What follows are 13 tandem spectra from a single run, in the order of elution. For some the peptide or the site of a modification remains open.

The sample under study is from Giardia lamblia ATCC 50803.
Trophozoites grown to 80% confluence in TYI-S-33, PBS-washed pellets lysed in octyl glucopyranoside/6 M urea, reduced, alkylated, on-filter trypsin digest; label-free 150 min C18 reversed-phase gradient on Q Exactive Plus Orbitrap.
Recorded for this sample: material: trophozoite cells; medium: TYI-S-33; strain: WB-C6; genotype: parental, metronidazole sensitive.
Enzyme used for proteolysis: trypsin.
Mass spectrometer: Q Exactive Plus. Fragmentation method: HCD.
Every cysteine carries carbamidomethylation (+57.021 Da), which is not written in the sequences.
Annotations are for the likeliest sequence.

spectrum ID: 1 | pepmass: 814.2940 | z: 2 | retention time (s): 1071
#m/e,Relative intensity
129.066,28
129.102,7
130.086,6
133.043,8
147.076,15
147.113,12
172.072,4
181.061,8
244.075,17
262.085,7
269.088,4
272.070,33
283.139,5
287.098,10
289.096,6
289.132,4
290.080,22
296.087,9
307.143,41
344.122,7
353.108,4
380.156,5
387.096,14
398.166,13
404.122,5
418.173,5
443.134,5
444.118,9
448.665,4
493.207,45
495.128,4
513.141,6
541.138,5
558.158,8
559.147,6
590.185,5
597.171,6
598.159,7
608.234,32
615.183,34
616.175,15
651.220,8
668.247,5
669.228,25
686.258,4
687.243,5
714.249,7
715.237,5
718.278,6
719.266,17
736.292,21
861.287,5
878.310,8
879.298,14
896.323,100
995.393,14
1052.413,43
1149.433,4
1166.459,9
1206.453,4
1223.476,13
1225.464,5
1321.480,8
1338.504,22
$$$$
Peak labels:
m/z 147.11: y1 +K
m/z 307.14: y2 +C
m/z 493.21: y4 +GE
m/z 608.23: y5 +D
m/z 736.29: y6 +Q
m/z 896.32: y7 +C
m/z 448.67: y7²⁺
m/z 995.39: y8 +V
m/z 1052.41: y9 +G
m/z 1166.46: y10 +N
m/z 1223.48: y11 +G
m/z 1338.50: y12 +N[Deamidated]
m/z 290.08: b2 +EC
m/z 129.10: y1-H2O
m/z 130.09: y1-NH3
m/z 289.13: y2-H2O
m/z 418.17: y3-H2O
m/z 718.28: y6-H2O
m/z 719.27: y6-NH3
m/z 878.31: y7-H2O
m/z 879.30: y7-NH3
m/z 1149.43: y10-NH3
m/z 1206.45: y11-NH3
m/z 1321.48: y12-NH3
m/z 272.07: b2-H2O
m/z 387.10: b3-H2O
m/z 444.12: b4-H2O
m/z 558.16: b5-H2O
m/z 559.15: b5-NH3
m/z 615.18: b6-H2O
m/z 714.25: b7-H2O
m/z 715.24: b7-NH3
m/z 262.09: a2
m/z 172.07: GN internal
m/z 287.10: N[Deamidated]GN internal
m/z 289.10: CQ internal
m/z 344.12: N[Deamidated]GNG internal
m/z 404.12: CQD internal
m/z 133.04: imm C(cam)
Proposed peptides:
#1 ECN[Deamidated]GNGVCQDGECK (98%)
Theoretical neutral mass: 1626.5709 Da; Precursor mass error: +1.6 ppm; Share of listed intensity explained: 74%; Cleavages seen: 11 of 13; Source protein: Tenascin-like protein (GL50803_0095162, A8BZA2)

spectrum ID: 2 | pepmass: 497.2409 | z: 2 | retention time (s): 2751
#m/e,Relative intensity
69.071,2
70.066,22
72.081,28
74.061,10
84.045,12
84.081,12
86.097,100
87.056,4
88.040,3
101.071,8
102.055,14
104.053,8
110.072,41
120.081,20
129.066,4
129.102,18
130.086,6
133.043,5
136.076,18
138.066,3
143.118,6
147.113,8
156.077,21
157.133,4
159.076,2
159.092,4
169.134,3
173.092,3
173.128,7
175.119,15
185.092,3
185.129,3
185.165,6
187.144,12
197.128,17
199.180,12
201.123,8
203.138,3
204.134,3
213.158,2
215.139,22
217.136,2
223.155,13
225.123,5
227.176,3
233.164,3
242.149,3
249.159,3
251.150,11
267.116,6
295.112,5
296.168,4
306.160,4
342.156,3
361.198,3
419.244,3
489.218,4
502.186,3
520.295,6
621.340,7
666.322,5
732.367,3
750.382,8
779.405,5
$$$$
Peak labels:
m/z 156.08: y1 +H
m/z 342.16: y2 +W
m/z 502.19: y3 +C
m/z 251.15: b2 +HL
m/z 138.07: y1-H2O
m/z 361.20: b3-H2O
m/z 223.16: a2
m/z 84.05: imm Q-NH3
m/z 86.10: imm L/I
m/z 101.07: imm Q
m/z 110.07: imm H
m/z 133.04: imm C(cam)
m/z 159.09: imm W
Proposed peptides:
#1 HLQICWH (30%)

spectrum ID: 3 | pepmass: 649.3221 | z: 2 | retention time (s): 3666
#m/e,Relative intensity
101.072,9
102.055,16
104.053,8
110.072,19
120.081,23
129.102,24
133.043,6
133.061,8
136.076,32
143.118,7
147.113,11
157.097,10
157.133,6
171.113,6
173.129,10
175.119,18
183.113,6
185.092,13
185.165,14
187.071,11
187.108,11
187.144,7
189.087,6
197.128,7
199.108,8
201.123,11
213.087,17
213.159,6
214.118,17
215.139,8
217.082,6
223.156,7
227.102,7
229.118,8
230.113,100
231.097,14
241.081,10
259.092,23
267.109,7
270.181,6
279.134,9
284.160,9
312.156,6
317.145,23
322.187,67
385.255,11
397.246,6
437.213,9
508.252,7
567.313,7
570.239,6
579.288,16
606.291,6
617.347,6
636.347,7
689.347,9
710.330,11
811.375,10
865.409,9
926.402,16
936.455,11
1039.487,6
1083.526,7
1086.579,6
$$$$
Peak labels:
m/z 175.12: y1 +R
m/z 636.35: y5
m/z 865.41: y7 +ND
m/z 936.46: y8 +A
m/z 1083.53: y9 +F
m/z 214.12: b2 +VN
m/z 101.07: imm Q
m/z 120.08: imm F
m/z 136.08: imm Y
Proposed peptides:
#1 VNFANDLQYGR as its M+1 isotope (80%)

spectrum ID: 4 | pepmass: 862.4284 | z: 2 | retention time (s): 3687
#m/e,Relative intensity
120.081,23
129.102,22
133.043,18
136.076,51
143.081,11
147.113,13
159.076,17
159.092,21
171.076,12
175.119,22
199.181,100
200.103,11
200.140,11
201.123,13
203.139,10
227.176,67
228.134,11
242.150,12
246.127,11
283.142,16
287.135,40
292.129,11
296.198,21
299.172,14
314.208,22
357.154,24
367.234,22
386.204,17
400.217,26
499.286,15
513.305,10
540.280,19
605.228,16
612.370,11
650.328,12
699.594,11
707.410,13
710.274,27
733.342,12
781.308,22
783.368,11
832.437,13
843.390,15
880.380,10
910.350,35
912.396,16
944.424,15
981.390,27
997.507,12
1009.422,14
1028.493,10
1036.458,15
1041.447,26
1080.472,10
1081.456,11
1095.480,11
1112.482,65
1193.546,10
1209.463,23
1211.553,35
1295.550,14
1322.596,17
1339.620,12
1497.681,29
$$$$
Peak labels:
m/z 203.14: y2 +AL
m/z 540.28: y5 +HAE
m/z 783.37: y7 +DQ
m/z 912.40: y8 +E
m/z 1041.45: y9 +E
m/z 1112.48: y10 +A
m/z 1211.55: y11 +V
m/z 1339.62: y12 +Q
m/z 1497.68: y14 +SA
m/z 227.18: b2 +IL
m/z 314.21: b3 +S
m/z 513.31: b5 +AQ
m/z 612.37: b6 +V
m/z 650.33: y6-H2O
m/z 1193.55: y11-H2O
m/z 1322.60: y12-NH3
m/z 296.20: b3-H2O
m/z 367.23: b4-H2O
m/z 199.18: a2
m/z 159.08: SA internal
m/z 200.10: AQ internal
m/z 200.14: QV-CO internal
m/z 201.12: LS internal
m/z 228.13: QV internal
m/z 287.14: SAQ internal
m/z 299.17: AQV internal
m/z 386.20: SAQV internal
m/z 400.22: LSAQ internal
Proposed peptides:
#1 ILSAQVAEEDQHAEAL (99%)
Theoretical neutral mass: 1722.8424 Da; Precursor mass error: -0.1 ppm; Share of listed intensity explained: 52%; Cleavages seen: 10 of 15; Source protein: Uncharacterized protein (GL50803_006330, A8BLW4)

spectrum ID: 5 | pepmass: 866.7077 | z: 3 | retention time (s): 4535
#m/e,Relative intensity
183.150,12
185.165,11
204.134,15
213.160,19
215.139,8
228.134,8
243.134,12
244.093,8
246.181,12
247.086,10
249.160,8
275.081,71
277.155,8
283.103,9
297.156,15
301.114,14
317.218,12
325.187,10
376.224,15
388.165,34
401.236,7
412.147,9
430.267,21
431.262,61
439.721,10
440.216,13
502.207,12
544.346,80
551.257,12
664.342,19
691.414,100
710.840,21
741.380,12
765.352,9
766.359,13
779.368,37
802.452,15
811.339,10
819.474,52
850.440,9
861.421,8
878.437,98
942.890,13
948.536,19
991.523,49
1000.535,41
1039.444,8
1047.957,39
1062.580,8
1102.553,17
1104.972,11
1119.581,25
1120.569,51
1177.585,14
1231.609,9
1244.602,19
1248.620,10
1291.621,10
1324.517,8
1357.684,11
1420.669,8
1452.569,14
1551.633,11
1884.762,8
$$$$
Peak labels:
m/z 204.13: y2 +GK
m/z 811.34: y7
m/z 1452.57: y12
m/z 1551.63: y13 +V
m/z 1884.76: y16 +TTM
m/z 942.89: y16²⁺
m/z 1047.96: y18²⁺ +PI
m/z 1104.97: y19²⁺ +N
m/z 275.08: b2 +NC
m/z 388.17: b3 +L
m/z 502.21: b4 +N
m/z 1039.44: y18-NH3²⁺
m/z 247.09: a2
Proposed peptides:
#1 NCLNPITTMVECTNHGQCFDGK as its M+2 isotope (90%)
Theoretical neutral mass: 2595.0974 Da; Share of listed intensity explained: 19%; Cleavages seen: 8 of 21; Source protein: Tenascin-like protein (GL50803_0016477, A8B301)

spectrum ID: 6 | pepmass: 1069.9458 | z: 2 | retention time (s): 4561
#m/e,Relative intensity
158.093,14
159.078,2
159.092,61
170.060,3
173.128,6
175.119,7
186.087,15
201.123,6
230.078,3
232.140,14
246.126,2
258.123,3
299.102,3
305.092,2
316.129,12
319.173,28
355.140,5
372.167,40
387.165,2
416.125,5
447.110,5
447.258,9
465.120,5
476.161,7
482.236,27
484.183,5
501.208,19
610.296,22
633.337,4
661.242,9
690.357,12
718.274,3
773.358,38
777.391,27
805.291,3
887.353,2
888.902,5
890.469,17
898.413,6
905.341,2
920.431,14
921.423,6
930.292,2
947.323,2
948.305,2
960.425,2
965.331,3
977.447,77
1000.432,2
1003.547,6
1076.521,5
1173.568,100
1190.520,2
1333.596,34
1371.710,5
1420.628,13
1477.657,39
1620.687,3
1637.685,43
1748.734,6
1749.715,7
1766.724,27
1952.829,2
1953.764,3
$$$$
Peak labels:
m/z 175.12: y1 +R
m/z 232.14: y2 +G
m/z 319.17: y3 +S
m/z 482.24: y4 +Y
m/z 610.30: y5 +Q
m/z 773.36: y6 +Y
m/z 920.43: y7 +F
m/z 977.45: y8 +G
m/z 1076.52: y9 +V
m/z 1173.57: y10 +P
m/z 1333.60: y11 +C
m/z 1420.63: y12 +S
m/z 1477.66: y13 +G
m/z 1637.69: y14 +C
m/z 1766.72: y15 +E
m/z 1952.83: y16 +W
m/z 186.09: b2 +NA
m/z 372.17: b3 +W
m/z 501.21: b4 +E
m/z 661.24: b5 +C
m/z 805.29: b7 +GS
m/z 965.33: b8 +C
m/z 960.43: y8-NH3
m/z 1748.73: y15-H2O
m/z 1749.72: y15-NH3
m/z 355.14: b3-NH3
m/z 484.18: b4-NH3
m/z 947.32: b8-H2O
m/z 948.31: b8-NH3
m/z 158.09: a2
m/z 258.12: AW internal
m/z 305.09: CGS internal
m/z 316.13: WE internal
m/z 387.17: AWE internal
m/z 465.12: CGSC internal
m/z 476.16: WEC internal
m/z 159.09: imm W
Proposed peptides:
#1 NAWECGSCPVGFYQYSGR as its M+1 isotope (99%)
Theoretical neutral mass: 2136.8782 Da; Share of listed intensity explained: 83%; Cleavages seen: 16 of 17; Source protein: High cysteine membrane protein Group 1 (GL50803_0015317, A8BRY1)

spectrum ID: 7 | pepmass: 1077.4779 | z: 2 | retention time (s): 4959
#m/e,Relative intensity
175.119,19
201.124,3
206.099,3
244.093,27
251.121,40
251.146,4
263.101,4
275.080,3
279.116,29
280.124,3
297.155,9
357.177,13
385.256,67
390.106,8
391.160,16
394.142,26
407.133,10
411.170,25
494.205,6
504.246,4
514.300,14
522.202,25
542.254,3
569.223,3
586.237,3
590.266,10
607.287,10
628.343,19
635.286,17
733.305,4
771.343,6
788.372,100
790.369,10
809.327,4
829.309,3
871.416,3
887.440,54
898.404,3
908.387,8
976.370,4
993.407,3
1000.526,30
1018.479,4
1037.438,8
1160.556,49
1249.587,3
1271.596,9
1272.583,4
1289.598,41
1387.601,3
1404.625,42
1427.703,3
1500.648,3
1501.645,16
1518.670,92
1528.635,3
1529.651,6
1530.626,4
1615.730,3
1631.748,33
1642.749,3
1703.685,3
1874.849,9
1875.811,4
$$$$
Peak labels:
m/z 175.12: y1 +R
m/z 385.26: y3 +PI
m/z 514.30: y4 +E
m/z 628.34: y5 +N
m/z 788.37: y6 +C
m/z 887.44: y7 +V
m/z 1000.53: y8 +L
m/z 1160.56: y9 +C
m/z 1289.60: y10 +E
m/z 1404.63: y11 +D
m/z 1518.67: y12 +N
m/z 1631.75: y13 +L
m/z 1874.85: y15 +DQ
m/z 279.12: b2 +MF
m/z 394.14: b3 +D
m/z 522.20: b4 +Q
m/z 635.29: b5 +L
m/z 993.41: b8 +NDE
m/z 771.34: y6-NH3
m/z 1271.60: y10-H2O
m/z 1272.58: y10-NH3
m/z 1387.60: y11-NH3
m/z 1500.65: y12-H2O
m/z 1501.65: y12-NH3
m/z 976.37: b8-NH3
m/z 251.12: a2
m/z 494.21: a4
m/z 607.29: a5
m/z 244.09: DQ internal
m/z 263.10: FD internal
m/z 275.08: CN internal
m/z 357.18: DQL internal
m/z 391.16: FDQ internal
m/z 504.25: FDQL internal
Proposed peptides:
#1 MFDQLNDECLVCNEPIR as its M+1 isotope (99%)
Theoretical neutral mass: 2151.9387 Da; Share of listed intensity explained: 84%; Cleavages seen: 14 of 16; Source protein: PX domain-containing protein (GL50803_0016596, A8B341)

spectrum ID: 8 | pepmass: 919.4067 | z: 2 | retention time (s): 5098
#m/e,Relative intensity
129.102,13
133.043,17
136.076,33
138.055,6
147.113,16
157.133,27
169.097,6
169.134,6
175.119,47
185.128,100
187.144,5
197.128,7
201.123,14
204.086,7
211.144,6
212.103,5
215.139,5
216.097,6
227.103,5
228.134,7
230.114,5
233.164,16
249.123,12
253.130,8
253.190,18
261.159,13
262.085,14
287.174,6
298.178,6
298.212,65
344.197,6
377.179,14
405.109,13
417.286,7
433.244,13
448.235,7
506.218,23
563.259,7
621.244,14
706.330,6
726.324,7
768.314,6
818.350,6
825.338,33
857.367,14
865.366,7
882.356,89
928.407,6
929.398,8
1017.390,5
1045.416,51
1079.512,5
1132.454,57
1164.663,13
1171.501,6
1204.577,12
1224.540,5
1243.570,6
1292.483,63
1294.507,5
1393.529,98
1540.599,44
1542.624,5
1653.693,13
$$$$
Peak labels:
m/z 175.12: y1 +R
m/z 377.18: y3 +SD
m/z 506.22: y4 +E
m/z 621.24: y5 +D
m/z 768.31: y6 +F
m/z 825.34: y7 +G
m/z 882.36: y8 +G
m/z 1045.42: y9 +Y
m/z 1132.45: y10 +S
m/z 1292.48: y11 +C
m/z 1393.53: y12 +T
m/z 1540.60: y13 +F
m/z 1653.69: y14 +L
m/z 185.13: b2 +IA
m/z 298.21: b3 +L
m/z 157.13: a2
m/z 233.16: LF-CO internal
m/z 249.12: FT internal
m/z 261.16: LF internal
m/z 262.09: TC internal
m/z 433.24: ALFT internal
m/z 133.04: imm C(cam)
m/z 136.08: imm Y
Proposed peptides:
#1 IALFTCSYGGFDESDR (99%)
Theoretical neutral mass: 1836.7989 Da; Precursor mass error: -0.0 ppm; Share of listed intensity explained: 74%; Cleavages seen: 13 of 15; Source protein: Kinase, NEK (GL50803_0015409, A8BH19)

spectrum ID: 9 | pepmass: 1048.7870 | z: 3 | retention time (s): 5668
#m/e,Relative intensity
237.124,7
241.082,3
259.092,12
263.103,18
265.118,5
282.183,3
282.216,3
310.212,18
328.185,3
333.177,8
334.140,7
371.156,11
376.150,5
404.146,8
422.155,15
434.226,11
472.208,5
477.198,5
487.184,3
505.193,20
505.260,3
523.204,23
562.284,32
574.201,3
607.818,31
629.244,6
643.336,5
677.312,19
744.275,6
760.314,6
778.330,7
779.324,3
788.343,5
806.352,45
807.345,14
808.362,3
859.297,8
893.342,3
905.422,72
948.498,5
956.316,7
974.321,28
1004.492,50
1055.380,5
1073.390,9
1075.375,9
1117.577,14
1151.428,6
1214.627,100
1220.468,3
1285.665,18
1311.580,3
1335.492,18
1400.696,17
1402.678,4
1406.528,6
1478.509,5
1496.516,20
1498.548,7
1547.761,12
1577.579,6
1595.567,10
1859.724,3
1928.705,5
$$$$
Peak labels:
m/z 333.18: y3 +GEK
m/z 434.23: y4 +T
m/z 505.26: y5 +A
m/z 562.28: y6 +G
m/z 677.31: y7 +D
m/z 806.35: y8 +E
m/z 905.42: y9 +V
m/z 1004.49: y10 +V
m/z 1117.58: y11 +L
m/z 1214.63: y12 +P
m/z 607.82: y12²⁺
m/z 1285.67: y13 +A
m/z 643.34: y13²⁺
m/z 1400.70: y14 +D
m/z 1547.76: y15 +F
m/z 259.09: b2 +EE
m/z 422.16: b3 +Y
m/z 523.20: b4 +T
m/z 778.33: b7 +PSA
m/z 893.34: b8 +D
m/z 1151.43: b10 +EE
m/z 1496.52: b13 +DDD
m/z 1928.71: b17
m/z 788.34: y8-H2O
m/z 241.08: b2-H2O
m/z 404.15: b3-H2O
m/z 505.19: b4-H2O
m/z 760.31: b7-H2O
m/z 1478.51: b13-H2O
m/z 1577.58: b14-H2O
m/z 237.12: YT-CO internal
m/z 263.10: FD internal
m/z 265.12: YT internal
m/z 282.18: APL internal
m/z 310.21: PLV internal
m/z 328.19: VVE internal
m/z 334.14: FDA internal
m/z 371.16: PSAD internal
m/z 477.20: DDVF internal
m/z 629.24: PSADEE internal
Proposed peptides:
#1 EEYTPSADEEDDDVFDAPLVVEDGATGEK as its M+2 isotope (99%)
Theoretical neutral mass: 3141.3310 Da; Share of listed intensity explained: 80%; Cleavages seen: 20 of 28; Source protein: Glucose regulated protein 94 / Heat shock protein 90 (GL50803_0015247, A8BK58)

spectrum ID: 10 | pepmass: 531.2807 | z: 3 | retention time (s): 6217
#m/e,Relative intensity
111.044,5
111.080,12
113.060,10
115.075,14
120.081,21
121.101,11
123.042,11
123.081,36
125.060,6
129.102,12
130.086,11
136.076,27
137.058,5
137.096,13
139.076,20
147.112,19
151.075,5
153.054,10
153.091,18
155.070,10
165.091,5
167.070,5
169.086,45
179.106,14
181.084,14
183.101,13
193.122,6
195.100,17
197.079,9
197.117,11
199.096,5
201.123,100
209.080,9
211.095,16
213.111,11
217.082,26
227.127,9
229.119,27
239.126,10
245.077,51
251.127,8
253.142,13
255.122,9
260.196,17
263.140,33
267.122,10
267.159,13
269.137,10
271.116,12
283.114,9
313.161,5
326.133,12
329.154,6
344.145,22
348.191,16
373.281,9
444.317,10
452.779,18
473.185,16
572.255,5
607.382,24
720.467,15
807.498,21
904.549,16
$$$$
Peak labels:
m/z 147.11: y1 +K
m/z 260.20: y2 +L
m/z 373.28: y3 +I
m/z 444.32: y4 +A
m/z 607.38: y5 +Y
m/z 720.47: y6 +L
m/z 807.50: y7 +S
m/z 904.55: y8 +P
m/z 452.78: y8²⁺
m/z 229.12: b2 +DL
m/z 344.15: b3 +D
m/z 473.19: b4 +E
m/z 572.26: b5 +V
m/z 129.10: y1-H2O
m/z 130.09: y1-NH3
m/z 326.13: b3-H2O
m/z 201.12: a2
m/z 348.19: LYA internal
m/z 136.08: imm Y
Proposed peptides:
#1 DLDEVDPSLYAILK as its M+1 isotope (99%)
Theoretical neutral mass: 1589.8189 Da; Share of listed intensity explained: 39%; Cleavages seen: 12 of 13; Source protein: Uncharacterized protein (GL50803_0017249, A8BAF5)

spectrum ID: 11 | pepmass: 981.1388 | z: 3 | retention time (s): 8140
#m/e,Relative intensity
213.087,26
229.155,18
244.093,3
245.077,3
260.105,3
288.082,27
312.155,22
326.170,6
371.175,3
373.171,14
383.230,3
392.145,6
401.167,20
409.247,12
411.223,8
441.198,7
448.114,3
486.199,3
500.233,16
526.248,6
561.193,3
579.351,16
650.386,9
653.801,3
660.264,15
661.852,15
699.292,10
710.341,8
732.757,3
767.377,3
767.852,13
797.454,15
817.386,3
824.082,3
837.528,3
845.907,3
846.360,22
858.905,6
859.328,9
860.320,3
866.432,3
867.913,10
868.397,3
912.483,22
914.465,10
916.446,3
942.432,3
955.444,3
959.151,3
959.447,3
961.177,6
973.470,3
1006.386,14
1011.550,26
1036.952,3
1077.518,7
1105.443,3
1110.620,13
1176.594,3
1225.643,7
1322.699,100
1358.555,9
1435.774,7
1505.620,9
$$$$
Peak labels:
m/z 409.25: y3 +YVK
m/z 579.35: y5 +GL
m/z 650.39: y6 +A
m/z 797.45: y7 +F
m/z 912.48: y8 +D
m/z 1011.55: y9 +V
m/z 1110.62: y10 +V
m/z 1225.64: y11 +D
m/z 1322.70: y12 +P
m/z 661.85: y12²⁺
m/z 1435.77: y13 +L
m/z 288.08: b3 +DGD
m/z 401.17: b4 +I
m/z 500.23: b5 +V
m/z 660.26: b6 +C
m/z 1358.56: b13
m/z 1505.62: b14 +F
m/z 229.16: y2-NH3
m/z 373.17: a4
m/z 213.09: PD internal
m/z 260.11: VC internal
m/z 312.16: PDV internal
m/z 326.17: PLD internal
m/z 371.18: CPL internal
m/z 411.22: PDVV internal
m/z 441.20: PLDD internal
m/z 486.20: CPLD internal
m/z 526.25: PDVVD internal
Proposed peptides:
#1 DGDIVCPLDDSGNFLPDVVDFAGLYVK as its M+1 isotope (99%)
Theoretical neutral mass: 2939.3899 Da; Share of listed intensity explained: 71%; Cleavages seen: 15 of 26; Source protein: isoleucine--tRNA ligase (GL50803_00104173, E2RU41)

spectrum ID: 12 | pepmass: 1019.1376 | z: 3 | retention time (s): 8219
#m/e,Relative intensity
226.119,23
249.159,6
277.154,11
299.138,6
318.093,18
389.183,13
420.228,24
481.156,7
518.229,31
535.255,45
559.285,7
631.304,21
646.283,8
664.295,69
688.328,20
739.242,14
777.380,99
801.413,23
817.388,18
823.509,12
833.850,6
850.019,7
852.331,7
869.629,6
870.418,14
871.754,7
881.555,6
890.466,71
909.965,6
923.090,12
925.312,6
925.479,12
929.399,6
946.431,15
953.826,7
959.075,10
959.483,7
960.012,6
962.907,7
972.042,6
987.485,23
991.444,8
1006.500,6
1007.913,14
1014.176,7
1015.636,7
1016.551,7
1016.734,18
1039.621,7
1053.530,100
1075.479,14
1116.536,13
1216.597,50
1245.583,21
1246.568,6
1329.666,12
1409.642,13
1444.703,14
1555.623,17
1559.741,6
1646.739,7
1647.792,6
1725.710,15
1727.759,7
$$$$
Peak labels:
m/z 420.23: y3 +CLK
m/z 535.26: y4 +D
m/z 664.30: y5 +E
m/z 777.38: y6 +I
m/z 890.47: y7 +L
m/z 1053.53: y8 +Y
m/z 1216.60: y9 +Y
m/z 1329.67: y10 +L
m/z 1444.70: y11 +D
m/z 1559.74: y12 +D
m/z 1646.74: y13 +S
m/z 559.29: b5
m/z 688.33: b6 +E
m/z 801.41: b7 +L
m/z 987.49: b8 +W
m/z 1116.54: b9 +E
m/z 1245.58: b10 +E
m/z 1725.71: b14
m/z 518.23: y4-NH3
m/z 646.28: y5-H2O
m/z 226.12: PQ internal
m/z 249.16: LY-CO internal
m/z 277.15: LY internal
m/z 318.09: SDD internal
m/z 389.18: PQY internal
m/z 481.16: YSDD internal
m/z 631.30: PQYEL internal
m/z 817.39: PQYELW internal
Proposed peptides:
#1 VAPQYELWEEYSDDLYYLIEDCLK as its M+1 isotope (99%)
Theoretical neutral mass: 3053.3892 Da; Share of listed intensity explained: 71%; Cleavages seen: 17 of 23; Source protein: non-specific serine/threonine protein kinase (GL50803_0011554, A8B2B4)

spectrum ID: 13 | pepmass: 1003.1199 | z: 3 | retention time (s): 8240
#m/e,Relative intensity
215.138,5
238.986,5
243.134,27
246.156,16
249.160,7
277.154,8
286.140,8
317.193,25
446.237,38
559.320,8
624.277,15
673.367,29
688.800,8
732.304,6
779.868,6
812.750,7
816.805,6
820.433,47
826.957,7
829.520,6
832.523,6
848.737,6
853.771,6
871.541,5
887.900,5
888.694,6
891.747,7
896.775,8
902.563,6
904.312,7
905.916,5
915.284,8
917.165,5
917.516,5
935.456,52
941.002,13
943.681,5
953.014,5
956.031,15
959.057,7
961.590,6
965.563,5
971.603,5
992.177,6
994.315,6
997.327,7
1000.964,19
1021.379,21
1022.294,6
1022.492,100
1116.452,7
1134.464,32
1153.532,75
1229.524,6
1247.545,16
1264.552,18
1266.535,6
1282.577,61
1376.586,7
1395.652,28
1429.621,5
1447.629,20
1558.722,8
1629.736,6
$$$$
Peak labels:
m/z 246.16: y2 +AR
m/z 317.19: y3 +A
m/z 446.24: y4 +E
m/z 559.32: y5 +I
m/z 673.37: y6 +N
m/z 820.43: y7 +F
m/z 935.46: y8 +D
m/z 1022.49: y9 +S
m/z 1153.53: y10 +M
m/z 1282.58: y11 +E
m/z 1395.65: y12 +L
m/z 1558.72: y13 +Y
m/z 779.87: y13²⁺
m/z 286.14: b3 +DGI
m/z 732.30: b7
m/z 1021.38: b9 +CE
m/z 1134.46: b10 +L
m/z 1247.55: b11 +L
m/z 1376.59: b12 +E
m/z 1447.63: b13 +A
m/z 1264.55: y11-H2O
m/z 1116.45: b10-H2O
m/z 1229.52: b11-H2O
m/z 1429.62: b13-H2O
m/z 215.14: IT internal
m/z 243.13: EL internal
m/z 249.16: YL-CO internal
m/z 277.15: YL internal
Proposed peptides:
#1 DGITDETCELLEAYLEMSDFNIEAAR as its M+2 isotope (99%)
Theoretical neutral mass: 3004.3318 Da; Share of listed intensity explained: 73%; Cleavages seen: 18 of 25; Source protein: Outer-arm dynein gamma (GL50803_0016804B, A0A644EYZ9)